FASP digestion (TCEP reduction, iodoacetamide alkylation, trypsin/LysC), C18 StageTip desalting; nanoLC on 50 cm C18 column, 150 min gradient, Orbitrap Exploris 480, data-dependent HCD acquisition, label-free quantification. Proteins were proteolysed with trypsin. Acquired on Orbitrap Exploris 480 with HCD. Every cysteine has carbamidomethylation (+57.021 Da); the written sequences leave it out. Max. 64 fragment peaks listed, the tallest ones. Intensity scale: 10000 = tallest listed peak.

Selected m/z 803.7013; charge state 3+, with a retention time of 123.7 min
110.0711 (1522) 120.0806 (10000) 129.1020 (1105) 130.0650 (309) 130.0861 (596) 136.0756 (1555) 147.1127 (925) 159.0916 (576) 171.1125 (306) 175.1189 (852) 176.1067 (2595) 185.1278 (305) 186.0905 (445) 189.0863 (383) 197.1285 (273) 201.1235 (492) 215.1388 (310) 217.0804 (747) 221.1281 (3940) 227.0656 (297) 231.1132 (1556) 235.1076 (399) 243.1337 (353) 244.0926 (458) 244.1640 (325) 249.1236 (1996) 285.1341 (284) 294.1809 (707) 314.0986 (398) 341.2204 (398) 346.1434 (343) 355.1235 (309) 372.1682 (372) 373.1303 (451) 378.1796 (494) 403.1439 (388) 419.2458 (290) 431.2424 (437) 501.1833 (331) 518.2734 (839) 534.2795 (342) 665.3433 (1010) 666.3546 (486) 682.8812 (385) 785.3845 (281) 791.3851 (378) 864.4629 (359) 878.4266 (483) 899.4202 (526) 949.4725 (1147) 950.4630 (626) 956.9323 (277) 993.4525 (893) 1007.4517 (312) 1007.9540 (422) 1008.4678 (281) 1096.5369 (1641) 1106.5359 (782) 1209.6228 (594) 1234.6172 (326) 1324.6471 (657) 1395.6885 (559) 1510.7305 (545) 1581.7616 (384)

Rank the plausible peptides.
FTFTDSEADADIFFHFSHFK, probability 0.99

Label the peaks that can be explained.
110.07 -> imm H; 120.08 -> imm F; 129.10 -> y1-H2O; 130.09 -> y1-NH3; 147.11 -> y1; 189.09 -> int(TD-CO); 217.08 -> int(TD); 221.13 -> a2; 231.11 -> b2-H2O; 235.11 -> int(FS); 249.12 -> b2; 285.13 -> int(FH); 294.18 -> y2; 372.17 -> int(HFS); 378.18 -> b3-H2O; 403.14 -> int(DSEA); 431.24 -> y3; 518.27 -> y4; 665.34 -> y5; 785.38 -> y6-NH3; 791.39 -> y13^2+; 899.42 -> y15^2+; 949.47 -> y7; 956.93 -> y16^2+; 1007.45 -> y17^2+; 1007.95 -> y17^2+ iso1; 1096.54 -> y8; 1209.62 -> y9; 1324.65 -> y10; 1395.69 -> y11; 1510.73 -> y12; 1581.76 -> y13